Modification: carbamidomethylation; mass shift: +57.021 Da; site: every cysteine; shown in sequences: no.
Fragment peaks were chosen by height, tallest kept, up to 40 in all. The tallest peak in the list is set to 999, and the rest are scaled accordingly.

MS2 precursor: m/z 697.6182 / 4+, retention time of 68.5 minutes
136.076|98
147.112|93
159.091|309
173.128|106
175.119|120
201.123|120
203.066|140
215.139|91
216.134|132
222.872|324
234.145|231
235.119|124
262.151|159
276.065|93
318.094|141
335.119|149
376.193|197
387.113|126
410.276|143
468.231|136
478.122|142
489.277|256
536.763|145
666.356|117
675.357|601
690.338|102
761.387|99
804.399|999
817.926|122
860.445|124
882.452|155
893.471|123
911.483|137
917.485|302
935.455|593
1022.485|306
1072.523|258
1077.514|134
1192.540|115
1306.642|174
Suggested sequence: EDGSLKPLAIELSKPHPDGDNLGAVSK 90%
Chemical formula: C121H199N33O42 | Theoretical neutral mass: 2786.4450 Da | Explained intensity: 24% | Bonds covered: 9 of 26 | Observed mass: 2786.444 Da
Fragment ions:
147.112 y(1) +K
234.145 y(2) +S
860.445 y(9)
1072.523 y(11) +PD
536.763 y(11) 2+
1306.642 y(13) +PH
761.387 y(15) 2+ +SK
817.926 y(16) 2+ +L
882.452 y(17) 2+ +E
911.483 b(9)
216.134 y(2)-H2O
893.471 b(9)-H2O
410.276 int KPLA
Probable second peptide in the scan: SDDCIEWLNSR/2 at m/z 697.80, with y(1) 175.119, b(2) 203.066, y(2) 262.151, b(3) 318.094, y(3) 376.193, b(4) 478.122, y(4) 489.277, y(5) 675.357, y(6) 804.399, y(7) 917.485, y(8) 1077.514, y(9) 1192.540

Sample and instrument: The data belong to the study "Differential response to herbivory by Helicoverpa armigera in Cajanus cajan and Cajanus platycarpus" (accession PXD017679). Sample from Cajanus cajan. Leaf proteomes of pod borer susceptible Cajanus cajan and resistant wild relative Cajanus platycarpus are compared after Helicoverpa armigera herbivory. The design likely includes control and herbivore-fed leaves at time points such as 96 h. Sample conditions: material: leaf. Protein cleavage by trypsin. Instrument: Q Exactive HF.